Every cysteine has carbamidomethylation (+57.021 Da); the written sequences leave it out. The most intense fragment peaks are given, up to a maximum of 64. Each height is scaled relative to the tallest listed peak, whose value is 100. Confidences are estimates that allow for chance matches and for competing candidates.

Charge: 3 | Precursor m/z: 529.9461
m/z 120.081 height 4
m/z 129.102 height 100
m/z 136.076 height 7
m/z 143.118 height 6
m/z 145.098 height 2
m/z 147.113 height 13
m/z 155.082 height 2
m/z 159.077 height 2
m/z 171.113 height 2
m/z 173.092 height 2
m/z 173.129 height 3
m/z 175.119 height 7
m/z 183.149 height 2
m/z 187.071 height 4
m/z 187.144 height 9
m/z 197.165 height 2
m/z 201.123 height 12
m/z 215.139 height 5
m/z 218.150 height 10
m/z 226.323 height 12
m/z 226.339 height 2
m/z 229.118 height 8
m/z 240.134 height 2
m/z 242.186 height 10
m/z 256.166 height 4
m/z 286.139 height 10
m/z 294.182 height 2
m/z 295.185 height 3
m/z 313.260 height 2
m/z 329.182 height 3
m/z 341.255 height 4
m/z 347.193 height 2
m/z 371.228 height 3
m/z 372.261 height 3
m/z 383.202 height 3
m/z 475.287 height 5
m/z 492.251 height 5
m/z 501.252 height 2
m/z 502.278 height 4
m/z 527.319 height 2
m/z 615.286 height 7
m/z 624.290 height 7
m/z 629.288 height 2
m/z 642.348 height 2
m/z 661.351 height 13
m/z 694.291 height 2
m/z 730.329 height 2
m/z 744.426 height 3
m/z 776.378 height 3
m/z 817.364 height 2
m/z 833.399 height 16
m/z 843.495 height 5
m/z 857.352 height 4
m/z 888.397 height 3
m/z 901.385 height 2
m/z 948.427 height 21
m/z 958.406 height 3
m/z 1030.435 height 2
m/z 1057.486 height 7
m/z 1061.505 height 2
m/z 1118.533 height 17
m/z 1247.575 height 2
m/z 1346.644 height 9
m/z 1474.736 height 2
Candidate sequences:
1. LKVEGLDGDGEKEAK (near certain)
PTMs: none
Formula: C67H114N18O26
From protein: Alpha-2-macroglobulin receptor-associated protein (Lrpap1, Q99068)
Location: 99-113
Residues the ladder does not order: G10-E11
Fragment ions:
m/z 120.081 height 4 ion ?
m/z 129.102 height 100 ion y1-18
m/z 136.076 height 7 ion ?
m/z 143.118 height 6 ion ?
m/z 145.098 height 2 ion ?
m/z 147.113 height 13 ion y1
m/z 155.082 height 2 ion ?
m/z 159.077 height 2 ion ?
m/z 171.113 height 2 ion ?
m/z 173.092 height 2 ion ?
m/z 173.129 height 3 ion ?
m/z 175.119 height 7 ion ?
m/z 183.149 height 2 ion ?
m/z 187.071 height 4 ion ?
m/z 187.144 height 9 ion ?
m/z 197.165 height 2 ion ?
m/z 201.123 height 12 ion y2-17
m/z 215.139 height 5 ion ?
m/z 218.150 height 10 ion y2
m/z 226.323 height 12 ion ?
m/z 226.339 height 2 ion ?
m/z 229.118 height 8 ion ?
m/z 240.134 height 2 ion ?
m/z 242.186 height 10 ion b2
m/z 256.166 height 4 ion ?
m/z 286.139 height 10 ion internal VEG
m/z 294.182 height 2 ion ?
m/z 295.185 height 3 ion ?
m/z 313.260 height 2 ion a3
m/z 329.182 height 3 ion y3-18
m/z 341.255 height 4 ion b3
m/z 347.193 height 2 ion y3
m/z 371.228 height 3 ion ?
m/z 372.261 height 3 ion ?
m/z 383.202 height 3 ion ?
m/z 475.287 height 5 ion y4
m/z 492.251 height 5 ion y14(3+)
m/z 501.252 height 2 ion ?
m/z 502.278 height 4 ion ?
m/z 527.319 height 2 ion b5
m/z 615.286 height 7 ion y12-18(2+)
m/z 624.290 height 7 ion y12(2+)
m/z 629.288 height 2 ion ?
m/z 642.348 height 2 ion ?
m/z 661.351 height 13 ion y6
m/z 694.291 height 2 ion ?
m/z 730.329 height 2 ion ?
m/z 744.426 height 3 ion ?
m/z 776.378 height 3 ion y7
m/z 817.364 height 2 ion ?
m/z 833.399 height 16 ion y8
m/z 843.495 height 5 ion ?
m/z 857.352 height 4 ion ?
m/z 888.397 height 3 ion ?
m/z 901.385 height 2 ion ?
m/z 948.427 height 21 ion y9
m/z 958.406 height 3 ion ?
m/z 1030.435 height 2 ion ?
m/z 1057.486 height 7 ion ?
m/z 1061.505 height 2 ion y10
m/z 1118.533 height 17 ion y11
m/z 1247.575 height 2 ion y12
m/z 1346.644 height 9 ion y13
m/z 1474.736 height 2 ion y14

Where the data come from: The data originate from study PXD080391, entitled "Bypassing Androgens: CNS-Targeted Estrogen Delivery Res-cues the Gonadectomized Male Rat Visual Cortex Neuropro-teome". Derived from Rattus norvegicus. The sample: strain: Brown Norway; material: visual cortex; treatment: orchiectomy. Peptides were generated by digestion with trypsin. Mass spectrometer: Orbitrap Exploris 480.